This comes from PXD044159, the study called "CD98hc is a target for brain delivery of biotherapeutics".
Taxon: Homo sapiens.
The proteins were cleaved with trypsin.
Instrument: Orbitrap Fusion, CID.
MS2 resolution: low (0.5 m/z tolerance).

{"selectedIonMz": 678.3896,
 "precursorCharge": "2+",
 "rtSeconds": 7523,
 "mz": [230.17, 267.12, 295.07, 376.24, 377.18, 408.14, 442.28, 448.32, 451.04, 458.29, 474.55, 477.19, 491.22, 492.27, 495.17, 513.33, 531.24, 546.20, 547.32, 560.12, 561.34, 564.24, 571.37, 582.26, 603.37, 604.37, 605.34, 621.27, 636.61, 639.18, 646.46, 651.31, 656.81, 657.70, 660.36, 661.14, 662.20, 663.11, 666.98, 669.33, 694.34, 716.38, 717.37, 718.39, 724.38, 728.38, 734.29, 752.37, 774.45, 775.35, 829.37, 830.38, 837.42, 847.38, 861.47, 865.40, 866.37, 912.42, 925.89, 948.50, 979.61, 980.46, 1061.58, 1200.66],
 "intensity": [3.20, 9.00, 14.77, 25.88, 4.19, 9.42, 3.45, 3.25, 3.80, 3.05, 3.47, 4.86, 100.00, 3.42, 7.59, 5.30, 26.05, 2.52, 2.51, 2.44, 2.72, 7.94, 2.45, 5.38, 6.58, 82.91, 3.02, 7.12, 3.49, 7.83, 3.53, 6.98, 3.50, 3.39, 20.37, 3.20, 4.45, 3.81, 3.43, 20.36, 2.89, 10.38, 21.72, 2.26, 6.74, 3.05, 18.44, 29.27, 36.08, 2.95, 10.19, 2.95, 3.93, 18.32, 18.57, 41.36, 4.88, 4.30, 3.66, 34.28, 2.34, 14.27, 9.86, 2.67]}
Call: FFLSSGLIDK(+229.16)
Posterior probability: 99%
Modified residues: a TMT 6/10/11-plex tag on K10; Elemental formula: C62[13C]4H103N12[15N]O17; Monoisotopic mass: 1354.7699 Da; Error: -3.9 ppm; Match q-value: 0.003; From protein: Transmembrane protein 43 (TMEM43, Q9BTV4); Location: 190-199; Protein's organism: Homo sapiens; Observed mass: 1354.765 Da
Ions assigned: 267.12 a2+, 295.07 b2+, 376.24 y1+, 377.18 y1+ iso1, 408.14 b3+, 477.19 b4-H2O+, 491.22 y2+, 492.27 y2+ iso1, 495.17 b4+, 531.24 y8++, 564.24 b5-H2O+, 582.26 b5+, 604.37 y3+, 605.34 y3+ iso1, 621.27 b6-H2O+, 639.18 b6+, 669.33 precursor-H2O++, 717.37 y4+, 718.39 y4+ iso1, 724.38 a7+, 734.29 b7-H2O+, 752.37 b7+, 774.45 y5+, 775.35 y5+ iso1, 837.42 a8+, 847.38 b8-H2O+, 861.47 y6+, 865.40 b8+, 866.37 b8+ iso1, 948.50 y7+, 980.46 b9+, 1061.58 y8+